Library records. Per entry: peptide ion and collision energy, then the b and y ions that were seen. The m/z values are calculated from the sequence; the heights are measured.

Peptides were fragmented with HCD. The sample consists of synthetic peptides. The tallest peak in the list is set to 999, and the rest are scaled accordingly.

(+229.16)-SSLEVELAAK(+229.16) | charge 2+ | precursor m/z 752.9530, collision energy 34
317.20 370 [b1]
376.28 689 [y1]
404.23 400 [b2]
447.31 659 [y2]
517.32 360 [b3]
518.35 619 [y3]
631.43 569 [y4]
646.36 999 [b4]
745.43 559 [b5]
760.48 609 [y5]
859.55 490 [y6]
874.47 989 [b6]
987.56 669 [b7]
988.59 460 [y7]
1058.59 579 [b8]
1101.67 240 [y8]
1129.63 350 [b9]
1188.70 290 [y9]

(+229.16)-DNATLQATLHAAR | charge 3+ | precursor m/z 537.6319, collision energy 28
175.12 83 [y1]
227.63 208 [y4^2]
246.16 83 [y2]
284.17 125 [y5^2]
317.19 250 [y3]
334.70 166 [y6^2]
370.21 208 [y7^2]
434.24 166 [y8^2]
454.25 666 [y4]
459.24 83 [b2]
490.79 83 [y9^2]
530.28 375 [b3]
567.34 458 [y5]
631.32 999 [b4]
633.85 42 [y12^2]
647.85 83 [b10^2]
668.38 624 [y6]
683.37 83 [b11^2]
718.89 83 [b12^2]
739.42 833 [y7]
744.41 583 [b5]
867.48 416 [y8]
872.47 166 [b6]
943.50 83 [b7]
980.56 42 [y9]
1044.55 42 [b8]

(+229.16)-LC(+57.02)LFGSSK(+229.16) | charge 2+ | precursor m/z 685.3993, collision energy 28
343.25 999 [b1]
376.28 240 [y1]
463.31 180 [y2]
503.28 240 [b2]
514.28 20 [y7^2]
550.34 180 [y3]
607.36 599 [y4]
616.37 400 [b3]
754.43 330 [y5]
763.44 230 [b4]
820.46 50 [b5]
867.51 140 [y6]
907.49 50 [b6]
994.52 30 [b7]
1027.54 270 [y7]

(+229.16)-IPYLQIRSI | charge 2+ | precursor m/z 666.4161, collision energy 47
132.10 50 [y1]
219.13 80 [y2]
343.25 999 [b1]
375.24 150 [y3]
440.31 80 [b2]
488.32 90 [y4]
603.37 519 [b3]
616.38 130 [y5]
716.45 170 [b4]
729.46 100 [y6]
844.51 60 [b5]
892.53 80 [y7]
989.58 400 [y8]

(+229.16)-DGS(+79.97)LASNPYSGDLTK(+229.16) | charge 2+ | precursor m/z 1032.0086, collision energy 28
345.20 999 [b1]
376.28 330 [y1]
402.22 60 [b2]
477.32 160 [y2]
555.31 10 [y8^2]
569.22 30 [b3]
590.41 480 [y3]
682.30 20 [b4]
705.43 30 [y4]
753.34 130 [b5]
762.46 120 [y5]
849.49 140 [y6]
954.41 160 [b7]
1012.55 30 [y7]
1109.60 470 [y8]
1223.65 110 [y9]
1310.68 150 [y10]
1381.72 90 [y11]
1473.61 60 [b12]
1494.80 80 [y12]
1718.82 40 [y14]

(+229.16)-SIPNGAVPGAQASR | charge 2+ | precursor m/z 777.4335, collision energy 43
175.12 180 [y1]
262.15 20 [y2]
317.20 999 [b1]
333.19 40 [y3]
430.29 290 [b2]
461.25 20 [y4]
532.28 20 [y5]
589.31 30 [y6]
641.38 30 [b4]
686.36 250 [y7]
698.40 80 [b5]
769.44 120 [b6]
785.43 40 [y8]
856.46 20 [y9]
868.51 40 [b7]
913.48 50 [y10]
1027.53 40 [y11]
1124.58 210 [y12]
1379.75 10 [b13]

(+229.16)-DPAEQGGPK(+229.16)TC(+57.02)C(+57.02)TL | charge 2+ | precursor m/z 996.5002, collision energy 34
345.20 999 [b1]
393.18 20 [y3]
442.25 40 [b2]
513.29 90 [b3]
642.33 190 [b4]
669.87 100 [b9^2]
720.40 70 [b10^2]
770.39 110 [b5]
800.41 50 [b11^2]
824.41 80 [y13^2]
827.41 70 [b6]
880.43 70 [b12^2]
884.43 70 [b7]
930.95 50 [b13^2]
1011.52 20 [y6]
1108.57 90 [y7]
1165.59 70 [y8]
1222.61 130 [y9]
1350.67 60 [y10]
1479.71 20 [y11]
1550.75 20 [y12]
1647.80 150 [y13]

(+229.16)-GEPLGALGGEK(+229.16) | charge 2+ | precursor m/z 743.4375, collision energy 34
287.19 180 [b1]
376.28 310 [y1]
416.23 999 [b2]
505.32 50 [y2]
513.29 80 [b3]
535.82 50 [y9^2]
562.34 100 [y3]
619.36 300 [y4]
626.37 120 [b4]
683.39 100 [b5]
732.45 160 [y5]
754.43 160 [b6]
803.48 60 [y6]
860.50 140 [y7]
867.51 70 [b7]
924.54 30 [b8]
973.59 20 [y8]
981.56 20 [b9]
1070.64 230 [y9]
1110.60 30 [b10]

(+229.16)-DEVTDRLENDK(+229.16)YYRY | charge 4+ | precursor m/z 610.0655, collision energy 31
345.20 333 [b1]
473.25 333 [b6^2]
474.24 666 [b2]
511.29 999 [y5^2]
550.29 999 [y10^3]
591.98 666 [b11^3]
625.82 333 [y7^2]
646.34 333 [b12^3]
708.84 333 [b10^2]

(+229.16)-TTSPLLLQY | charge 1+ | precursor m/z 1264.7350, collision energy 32
310.14 20 [y2]
331.22 110 [b1]
432.27 160 [b2]
519.30 440 [b3]
616.35 30 [b4]
729.43 779 [b5]
746.44 70 [y6]
842.52 999 [b6]
955.60 629 [b7]
1083.66 310 [b8]

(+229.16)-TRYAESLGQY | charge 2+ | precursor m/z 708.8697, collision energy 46
182.08 999 [y1]
310.14 16 [y2]
331.22 442 [b1]
425.73 868 [b5^2]
469.25 491 [b6^2]
480.25 33 [y4]
487.32 393 [b2]
525.79 82 [b7^2]
554.30 131 [b8^2]
618.33 16 [b9^2]
650.38 115 [b3]
721.42 164 [b4]
850.46 557 [b5]
937.49 295 [b6]
1050.58 131 [b7]
1107.60 115 [b8]